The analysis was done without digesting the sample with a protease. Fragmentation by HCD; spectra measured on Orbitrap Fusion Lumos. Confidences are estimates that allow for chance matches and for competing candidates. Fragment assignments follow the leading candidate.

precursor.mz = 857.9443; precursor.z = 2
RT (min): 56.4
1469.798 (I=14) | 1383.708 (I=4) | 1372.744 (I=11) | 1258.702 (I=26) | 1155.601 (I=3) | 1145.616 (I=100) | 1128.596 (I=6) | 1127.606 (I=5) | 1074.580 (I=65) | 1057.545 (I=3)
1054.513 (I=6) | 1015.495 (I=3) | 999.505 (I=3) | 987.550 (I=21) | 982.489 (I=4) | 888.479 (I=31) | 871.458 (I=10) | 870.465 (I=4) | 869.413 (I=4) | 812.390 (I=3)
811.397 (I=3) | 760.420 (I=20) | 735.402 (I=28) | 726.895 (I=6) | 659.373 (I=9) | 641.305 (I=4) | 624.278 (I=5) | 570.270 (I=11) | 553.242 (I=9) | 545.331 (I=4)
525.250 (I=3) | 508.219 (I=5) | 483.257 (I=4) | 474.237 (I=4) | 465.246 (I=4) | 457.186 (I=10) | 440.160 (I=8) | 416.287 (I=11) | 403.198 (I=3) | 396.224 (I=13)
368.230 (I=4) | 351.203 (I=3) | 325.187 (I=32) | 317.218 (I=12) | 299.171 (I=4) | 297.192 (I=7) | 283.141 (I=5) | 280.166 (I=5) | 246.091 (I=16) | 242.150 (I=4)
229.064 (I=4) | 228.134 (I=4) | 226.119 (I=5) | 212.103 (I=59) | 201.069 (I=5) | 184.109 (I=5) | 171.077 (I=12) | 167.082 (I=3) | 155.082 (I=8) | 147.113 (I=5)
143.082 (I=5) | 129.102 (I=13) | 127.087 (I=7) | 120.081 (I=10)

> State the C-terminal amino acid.
Lysine (K)

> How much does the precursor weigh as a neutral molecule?
The expression (m/z − 1.00728) × 2 evaluates to 1713.874 Da.

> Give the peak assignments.
147.11 y1
317.22 y3
416.29 y4
545.33 y5
659.37 y6
760.42 y7
888.48 y8
987.55 y9
1074.58 y10
1145.62 y11
1258.70 y12
1372.74 y13
1469.80 y14
735.40 y14^2
246.09 b2
457.19 b4
570.27 b5
641.31 b6
129.10 y1-H2O
870.47 y8-H2O
871.46 y8-NH3
1057.55 y10-NH3
1127.61 y11-H2O
1128.60 y11-NH3
726.90 y14-NH3^2
229.06 b2-NH3
440.16 b4-NH3
553.24 b5-NH3
624.28 b6-NH3
184.11 internal-NP-CO
212.10 internal-NP
228.13 internal-NI
299.17 internal-NIA
325.19 internal-PNI
396.22 internal-PNIA
483.26 internal-PNIAS

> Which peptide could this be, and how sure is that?
MNPNIASVQTNEVGLK, probability 99%

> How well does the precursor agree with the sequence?
With a calculated m/z of 857.9433, the error comes to +1.2 ppm.

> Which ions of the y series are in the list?
y1, y3, y4, y5, y6, y7, y8, y9, y10, y11, y12, y13 and y14.

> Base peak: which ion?
You are looking at y11 at m/z 1145.616, which corresponds to the last 11 residues (ASVQTNEVGLK), charge 1+.

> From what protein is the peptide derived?
Carbamoyl-phosphate synthase [ammonia], mitochondrial (CPS1, P31327), residues 462 to 477.